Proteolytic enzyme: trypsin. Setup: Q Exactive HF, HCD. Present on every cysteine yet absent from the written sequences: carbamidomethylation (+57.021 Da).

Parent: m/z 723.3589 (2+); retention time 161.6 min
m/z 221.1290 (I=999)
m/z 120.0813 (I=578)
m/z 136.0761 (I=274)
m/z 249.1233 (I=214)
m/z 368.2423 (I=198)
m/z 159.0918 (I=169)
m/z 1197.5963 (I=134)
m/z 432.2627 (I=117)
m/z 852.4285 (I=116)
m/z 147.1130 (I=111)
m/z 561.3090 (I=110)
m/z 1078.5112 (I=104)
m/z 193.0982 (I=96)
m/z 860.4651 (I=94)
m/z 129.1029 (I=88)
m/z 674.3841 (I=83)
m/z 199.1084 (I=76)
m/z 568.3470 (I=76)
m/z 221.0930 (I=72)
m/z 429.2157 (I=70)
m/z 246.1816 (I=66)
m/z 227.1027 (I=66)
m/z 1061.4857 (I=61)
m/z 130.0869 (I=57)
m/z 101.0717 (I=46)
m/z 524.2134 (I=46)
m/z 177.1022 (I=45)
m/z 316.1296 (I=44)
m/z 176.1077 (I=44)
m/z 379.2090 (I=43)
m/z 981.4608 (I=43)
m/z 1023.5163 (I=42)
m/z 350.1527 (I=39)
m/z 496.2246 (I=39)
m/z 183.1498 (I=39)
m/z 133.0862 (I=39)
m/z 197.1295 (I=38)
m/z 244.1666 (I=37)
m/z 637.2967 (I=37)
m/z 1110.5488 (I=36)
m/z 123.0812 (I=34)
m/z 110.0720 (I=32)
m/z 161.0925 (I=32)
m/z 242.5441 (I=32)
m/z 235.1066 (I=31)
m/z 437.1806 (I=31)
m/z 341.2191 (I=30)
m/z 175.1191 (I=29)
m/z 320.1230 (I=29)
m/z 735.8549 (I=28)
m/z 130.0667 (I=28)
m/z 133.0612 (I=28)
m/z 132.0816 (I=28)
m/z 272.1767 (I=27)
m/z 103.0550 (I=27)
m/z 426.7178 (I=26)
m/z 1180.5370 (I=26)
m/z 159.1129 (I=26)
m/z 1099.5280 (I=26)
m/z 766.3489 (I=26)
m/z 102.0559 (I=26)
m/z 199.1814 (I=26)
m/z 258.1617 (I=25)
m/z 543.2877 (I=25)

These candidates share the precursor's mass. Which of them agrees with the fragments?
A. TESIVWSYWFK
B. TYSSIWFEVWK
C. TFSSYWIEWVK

Answer: C, TFSSYWIEWVK.

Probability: 0.99
Labelled peaks:
102.0559,immonium E
120.0813,immonium F
129.1029,y1-H2O
130.0869,y1-NH3
136.0761,immonium Y
147.1130,y1
159.0918,immonium W
221.1290,a2
235.1066,internal FS
246.1816,y2
249.1233,b2
316.1296,internal EW
350.1527,internal YW
429.2157,internal WIE
432.2627,y3
437.1806,internal SYW
524.2134,internal SSYW
543.2877,y4-H2O
561.3090,y4
674.3841,y5
860.4651,y6
1023.5163,y7
1110.5488,y8
1197.5963,y9